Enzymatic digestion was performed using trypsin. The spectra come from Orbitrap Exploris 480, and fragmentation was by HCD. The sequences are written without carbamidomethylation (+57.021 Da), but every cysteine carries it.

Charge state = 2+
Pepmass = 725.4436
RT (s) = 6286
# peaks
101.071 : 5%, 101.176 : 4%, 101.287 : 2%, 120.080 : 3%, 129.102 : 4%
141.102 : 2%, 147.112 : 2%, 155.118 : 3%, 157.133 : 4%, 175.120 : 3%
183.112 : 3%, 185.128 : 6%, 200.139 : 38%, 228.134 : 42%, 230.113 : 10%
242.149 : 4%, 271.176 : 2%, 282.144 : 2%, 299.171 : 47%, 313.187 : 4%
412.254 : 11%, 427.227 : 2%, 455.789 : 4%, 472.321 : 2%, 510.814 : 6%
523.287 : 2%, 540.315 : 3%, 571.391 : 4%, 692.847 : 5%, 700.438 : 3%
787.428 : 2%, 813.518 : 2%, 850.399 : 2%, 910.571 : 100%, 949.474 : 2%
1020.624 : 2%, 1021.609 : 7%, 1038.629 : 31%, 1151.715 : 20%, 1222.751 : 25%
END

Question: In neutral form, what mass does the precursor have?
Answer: Multiplying (m/z − 1.00728) by 2 gives a neutral mass of 1448.873 Da.

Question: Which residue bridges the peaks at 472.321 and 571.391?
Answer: Observed 99.070, residue mass 99.068, matched to valine (V).

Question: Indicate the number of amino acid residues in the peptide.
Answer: Residue count: 13.

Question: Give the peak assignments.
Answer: 101.071: imm(Q) | 157.133: int IA-CO | 175.120: y1 | 185.128: int IA | 200.139: a2 | 228.134: b2 | 242.149: int LQ | 271.176: a3 | 282.144: b3-NH3 | 299.171: b3 | 313.187: int ALQ | 412.254: b4 | 455.789: y8++ | 472.321: y4 | 510.814: y9-H2O++ | 523.287: b5-NH3 | 540.315: b5 | 571.391: y5 | 700.438: y6 | 813.518: y7 | 910.571: y8 | 1020.624: y9-H2O | 1021.609: y9-NH3 | 1038.629: y9 | 1151.715: y10 | 1222.751: y11

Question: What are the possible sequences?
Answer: NIALQPLEVIIAR
Posterior probability: 0.99